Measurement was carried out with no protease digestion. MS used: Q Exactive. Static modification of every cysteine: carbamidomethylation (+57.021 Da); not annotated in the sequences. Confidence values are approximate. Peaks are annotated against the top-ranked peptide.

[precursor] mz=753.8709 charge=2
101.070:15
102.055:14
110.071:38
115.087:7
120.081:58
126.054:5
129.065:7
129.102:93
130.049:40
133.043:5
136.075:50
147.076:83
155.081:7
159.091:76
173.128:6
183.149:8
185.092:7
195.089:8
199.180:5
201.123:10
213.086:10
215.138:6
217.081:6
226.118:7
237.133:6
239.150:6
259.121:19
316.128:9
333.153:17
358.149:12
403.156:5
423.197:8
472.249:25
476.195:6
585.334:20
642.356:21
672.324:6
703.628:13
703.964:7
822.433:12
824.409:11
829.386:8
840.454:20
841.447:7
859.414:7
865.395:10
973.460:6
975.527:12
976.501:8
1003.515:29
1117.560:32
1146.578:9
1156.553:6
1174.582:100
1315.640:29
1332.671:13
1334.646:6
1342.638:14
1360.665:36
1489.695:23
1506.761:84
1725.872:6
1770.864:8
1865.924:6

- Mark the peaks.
  147.076 [y1+]; 333.153 [y2+]; 472.249 [b4+]; 585.334 [b5+]; 642.356 [b6+]; 840.454 [b8+]; 1003.515 [b9+]; 1117.560 [b10+]; 1174.582 [b11+]; 1360.665 [b12+]; 129.065 [y1-H2O+]; 130.049 [y1-NH3+]; 316.128 [y2-NH3+]; 239.150 [b2-NH3+]; 1342.638 [b12-H2O+]; 672.324 [b12-NH3++]; 975.527 [a9+]; 1332.671 [a12+]; 155.081 [internal-GP]; 217.081 [internal-TD]; 358.149 [internal-NGW]; 101.070 [immonium Q]; 136.075 [immonium Y]; 159.091 [immonium W]

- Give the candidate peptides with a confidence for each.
  VRTDLGPTYNGWQ (prob. 0.99)

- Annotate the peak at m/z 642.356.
  The ion observed at m/z 642.356 is b6+. It represents the first 6 residues (VRTDLG), charge 1+.